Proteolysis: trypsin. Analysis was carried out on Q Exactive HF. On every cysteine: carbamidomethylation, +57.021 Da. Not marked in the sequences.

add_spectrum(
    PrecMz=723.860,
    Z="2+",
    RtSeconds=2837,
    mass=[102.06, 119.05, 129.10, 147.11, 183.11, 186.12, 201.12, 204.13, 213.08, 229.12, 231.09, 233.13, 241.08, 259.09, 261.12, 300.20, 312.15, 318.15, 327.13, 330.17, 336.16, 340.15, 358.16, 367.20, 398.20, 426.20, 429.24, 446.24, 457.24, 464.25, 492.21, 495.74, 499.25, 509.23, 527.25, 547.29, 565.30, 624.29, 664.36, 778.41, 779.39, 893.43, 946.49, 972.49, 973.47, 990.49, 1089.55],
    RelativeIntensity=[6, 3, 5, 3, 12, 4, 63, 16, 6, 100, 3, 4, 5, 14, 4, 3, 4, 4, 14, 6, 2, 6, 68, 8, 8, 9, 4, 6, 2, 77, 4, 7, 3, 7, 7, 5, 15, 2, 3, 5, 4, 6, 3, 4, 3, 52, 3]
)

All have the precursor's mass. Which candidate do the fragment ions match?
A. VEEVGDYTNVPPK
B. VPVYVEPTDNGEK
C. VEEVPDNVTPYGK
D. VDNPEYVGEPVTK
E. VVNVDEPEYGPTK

Option C: VEEVPDNVTPYGK. Matched ions (b and y): 7 for A, 1 for B, 14 for C, 2 for D and 2 for E.

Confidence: 99%
Identified fragments: immonium E at 102.06, y1-H2O at 129.10, y1 at 147.11, y2-H2O at 186.12, a2 at 201.12, y2 at 204.13, internal PD at 213.08, b2 at 229.12, internal PY-CO at 233.13, internal EE-H2O at 241.08, internal EE at 259.09, internal PY at 261.12, internal VPD at 312.15, internal PDN at 327.13, a3 at 330.17, b3-H2O at 340.15, b3 at 358.16, y3 at 367.20, internal VPDN at 426.20, a4 at 429.24, y4-H2O at 446.24, b4 at 457.24, y4 at 464.25, y9^2 at 495.74, internal PDNVT at 527.25, y5-H2O at 547.29, y5 at 565.30, internal PDNVTP at 624.29, y6 at 664.36, y7 at 778.41, y8 at 893.43, y9-H2O at 972.49, y9-NH3 at 973.47, y9 at 990.49, y10 at 1089.55